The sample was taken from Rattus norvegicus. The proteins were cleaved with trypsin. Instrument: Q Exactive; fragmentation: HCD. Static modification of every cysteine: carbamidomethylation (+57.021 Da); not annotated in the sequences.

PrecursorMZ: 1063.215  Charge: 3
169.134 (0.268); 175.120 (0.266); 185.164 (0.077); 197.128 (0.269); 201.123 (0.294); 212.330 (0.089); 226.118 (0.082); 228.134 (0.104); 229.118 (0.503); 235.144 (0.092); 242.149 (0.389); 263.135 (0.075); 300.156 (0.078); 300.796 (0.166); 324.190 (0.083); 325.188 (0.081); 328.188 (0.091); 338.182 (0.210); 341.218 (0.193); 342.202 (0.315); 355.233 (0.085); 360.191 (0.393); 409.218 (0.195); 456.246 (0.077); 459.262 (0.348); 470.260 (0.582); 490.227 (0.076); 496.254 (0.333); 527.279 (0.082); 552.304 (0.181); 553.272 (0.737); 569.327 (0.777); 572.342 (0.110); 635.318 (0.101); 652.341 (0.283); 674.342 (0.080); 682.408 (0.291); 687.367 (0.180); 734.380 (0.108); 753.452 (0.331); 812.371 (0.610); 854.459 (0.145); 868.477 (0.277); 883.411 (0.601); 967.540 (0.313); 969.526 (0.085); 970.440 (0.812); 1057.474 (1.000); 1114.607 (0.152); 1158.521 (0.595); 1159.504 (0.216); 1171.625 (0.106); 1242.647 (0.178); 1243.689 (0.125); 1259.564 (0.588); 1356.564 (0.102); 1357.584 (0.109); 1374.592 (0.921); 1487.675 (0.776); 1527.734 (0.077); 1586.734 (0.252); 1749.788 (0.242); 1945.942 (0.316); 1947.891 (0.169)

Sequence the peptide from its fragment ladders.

For precursor m/z 1063.215 and charge 3+: neutral mass 3186.623 Da.

We read the y series from the C-terminus, starting from water plus a proton (19.018):
y1 175.120: +156.102 = R
y2 338.182: +163.062 = Y
y3 409.218: +71.036 = A
y4 496.254: +87.036 = S
y5 553.272: +57.018 = G
y6 652.341: +99.069 = V
y7 812.371: +160.030 = C(+57.02)
y8 883.411: +71.040 = A
y9 970.440: +87.029 = S
y10 1057.474: +87.034 = S
y11 1158.521: +101.047 = T
y12 1259.564: +101.043 = T
y13 1374.592: +115.028 = D
y14 1487.675: +113.083 = L/I
y15 1586.734: +99.059 = V
y16 1749.788: +163.054 = Y
MH+ exceeds the last y ion by 1437.84, corresponding to a stretch that the mass alone does not identify

b series | from N-terminus | start H+ (1.007):
b2 229.118: +228.111 = a gap that fits D + L/I, or E + V, or M + P (order open)
b3 342.202: +113.084 = L/I
b4 470.260: +128.058 = Q
b5 569.327: +99.067 = V
b6 682.408: +113.081 = L/I
b7 753.452: +71.044 = A
b8 868.477: +115.025 = D
b9 967.540: +99.063 = V
b10 1114.607: +147.067 = F
b11 1171.625: +57.018 = G

Between the cleavages of b 1171.625 and y 1749.788, by the precursor mass: 267.22 = a stretch that the mass alone does not identify

Putting the steps together: <gap 228.111>LQVLADVFG<gap 267.22>YVLDTTSSACVGSAYR. This is not a full sequence. L = Leu or Ile.

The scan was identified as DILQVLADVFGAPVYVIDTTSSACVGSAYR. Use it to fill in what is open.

DI accounts for the 228.111 gap (calc. 228.111).
APV accounts for the 267.22 gap (calc. 267.158).
Whole peptide: calculated 3186.591 Da, measured 3186.623.

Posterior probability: 90%
Peaks accounted for: {"internal PV-CO": 169.134, "y(1)": 175.120, "internal PV": 197.128, "a(2)": 201.123, "internal GAP": 226.118, "internal QV": 228.134, "b(2)": 229.118, "internal LQ": 242.149, "internal LAD": 300.156, "b(3)-H2O": 324.190, "internal GAPV": 325.188, "internal VID": 328.188, "y(2)": 338.182, "internal LQV": 341.218, "b(3)": 342.202, "internal ILQ": 355.233, "internal PVY": 360.191, "y(3)": 409.218, "internal PVYV": 459.262, "b(4)": 470.260, "y(4)": 496.254, "b(5)-NH3": 552.304, "y(5)": 553.272, "b(5)": 569.327, "internal PVYVI": 572.342, "y(6)-NH3": 635.318, "y(6)": 652.341, "b(6)": 682.408, "internal PVYVID": 687.367, "b(7)": 753.452, "y(7)": 812.371, "b(8)": 868.477, "y(8)": 883.411, "b(9)": 967.540, "y(9)": 970.440, "y(10)": 1057.474, "b(10)": 1114.607, "y(11)": 1158.521, "b(11)": 1171.625, "y(12)": 1259.564, "y(13)-H2O": 1356.564, "y(13)-NH3": 1357.584, "y(13)": 1374.592, "y(14)": 1487.675, "y(15)": 1586.734, "y(16)": 1749.788, "y(18)": 1945.942}